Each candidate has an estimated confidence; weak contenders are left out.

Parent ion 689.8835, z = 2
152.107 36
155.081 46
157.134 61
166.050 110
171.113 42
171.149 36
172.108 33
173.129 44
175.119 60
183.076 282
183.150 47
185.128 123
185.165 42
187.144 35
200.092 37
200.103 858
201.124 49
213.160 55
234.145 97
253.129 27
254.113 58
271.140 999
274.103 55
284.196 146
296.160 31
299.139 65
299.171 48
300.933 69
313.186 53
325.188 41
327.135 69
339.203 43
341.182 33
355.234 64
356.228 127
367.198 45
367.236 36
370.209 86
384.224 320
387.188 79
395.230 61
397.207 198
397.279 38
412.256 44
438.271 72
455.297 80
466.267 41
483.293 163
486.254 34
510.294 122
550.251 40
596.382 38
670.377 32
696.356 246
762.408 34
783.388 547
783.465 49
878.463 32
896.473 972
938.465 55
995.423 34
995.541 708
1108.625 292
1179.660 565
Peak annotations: [(271.140, "b3"), (896.473, "y8"), (200.103, "b2"), (995.541, "y9"), (1179.660, "y11"), (783.388, "y7"), (384.224, "b4"), (1108.625, "y10"), (183.076, "b2-NH3"), (696.356, "y6"), (397.207, "y3"), (483.293, "b5"), (284.196, "ALV internal"), (356.228, "a4"), (185.128, "AL internal"), (510.294, "y4"), (234.145, "y2"), (455.297, "a5"), (387.188, "ISGE internal"), (157.134, "AL-CO internal"), (254.113, "b3-NH3"), (213.160, "LV internal"), (274.103, "SGE internal"), (313.186, "QAL internal"), (201.124, "IS internal"), (367.198, "b4-NH3"), (412.256, "QALV internal"), (173.129, "IS-CO internal"), (185.165, "LV-CO internal"), (466.267, "b5-NH3"), (397.279, "ALVI internal"), (596.382, "b6"), (172.108, "a2"), (878.463, "y8-H2O"), (253.129, "b3-H2O")]
Suggested sequence: AQALVISGEIYSK
Chance of being right: 99%
Other candidates: nothing close
Modified residues: none | Formula: C62H103N15O20 | Precursor mass error: +1.5 ppm | Bond coverage: 9 of 12 | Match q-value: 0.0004 | Neutral mass: 1377.752 Da | Residues whose order the peaks leave open: A1-Q2, G8-E9, S12-K13

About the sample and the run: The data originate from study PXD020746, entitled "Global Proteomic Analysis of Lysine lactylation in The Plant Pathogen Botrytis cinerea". The protein sample was treated with trypsin for digestion. Spectra were recorded on Q Exactive HF using HCD fragmentation.